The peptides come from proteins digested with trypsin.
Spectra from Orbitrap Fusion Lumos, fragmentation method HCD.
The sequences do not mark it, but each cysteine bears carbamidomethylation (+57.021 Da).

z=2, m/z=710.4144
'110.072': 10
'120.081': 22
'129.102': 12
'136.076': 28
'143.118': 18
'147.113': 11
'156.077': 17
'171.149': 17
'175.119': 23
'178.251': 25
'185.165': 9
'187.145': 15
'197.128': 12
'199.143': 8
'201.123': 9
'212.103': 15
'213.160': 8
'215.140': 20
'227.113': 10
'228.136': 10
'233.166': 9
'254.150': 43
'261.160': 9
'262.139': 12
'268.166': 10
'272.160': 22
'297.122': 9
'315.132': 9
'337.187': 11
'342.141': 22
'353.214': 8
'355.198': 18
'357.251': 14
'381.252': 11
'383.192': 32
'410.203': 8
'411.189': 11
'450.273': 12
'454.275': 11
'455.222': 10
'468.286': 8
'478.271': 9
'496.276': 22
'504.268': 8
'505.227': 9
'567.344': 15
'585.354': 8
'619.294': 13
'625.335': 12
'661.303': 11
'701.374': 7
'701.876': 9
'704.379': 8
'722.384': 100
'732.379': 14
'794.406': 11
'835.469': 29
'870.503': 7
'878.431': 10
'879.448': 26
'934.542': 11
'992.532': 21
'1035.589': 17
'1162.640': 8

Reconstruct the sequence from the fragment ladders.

At charge 2+, a precursor m/z of 710.4144 gives a neutral mass of 1418.814 Da.

y series | from C-terminus | start H2O + H+ (19.018):
y1 156.077: +137.059 = H
y2 227.113: +71.036 = A
y3 342.141: +115.028 = D
y4 455.222: +113.081 = L/I
y6 625.335: +170.113 = tentatively A + V, or G + L/I, order unknown
y7 722.384: +97.049 = P
y8 835.469: +113.085 = L/I
y9 934.542: +99.073 = V
y10 1035.589: +101.047 = T
The whole peptide (MH+) lies 384.23 above the last y ion, matching a gap, left open

b ions read from the N-terminal end; the starting point is a proton (1.007):
b2 215.140: +214.133 = tentatively L/I + T, order unknown
b3 272.160: +57.020 = G
b(n) 585.354: +313.194 = a gap, left open

Joining the ladders at b 272.160 and y 1035.589: 113.08 = L/I

Combined: [214.133 Da]GLTVLP[170.113 Da]LDAH. These steps give only the mass of each gap. L is written for L/I.

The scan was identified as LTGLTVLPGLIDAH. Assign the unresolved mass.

The gap of 214.133 is LT, calculated 214.132.
The gap of 170.113 is GL, calculated 170.106.
The whole peptide comes to 1418.813 Da, against 1418.814 measured.

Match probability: 0.99
Peak identities: 110.072 is imm H, 156.077 is y1, 187.145 is a2, 197.128 is b2-H2O, 215.140 is b2, 227.113 is y2, 254.150 is b3-H2O, 268.166 is int(LPG), 272.160 is b3, 342.141 is y3, 381.252 is int(LPGL), 455.222 is y4, 468.286 is b5-H2O, 496.276 is int(PGLID), 567.344 is b6-H2O, 585.354 is b6, 625.335 is y6, 704.379 is y7-H2O, 722.384 is y7, 835.469 is y8, 934.542 is y9, 1035.589 is y10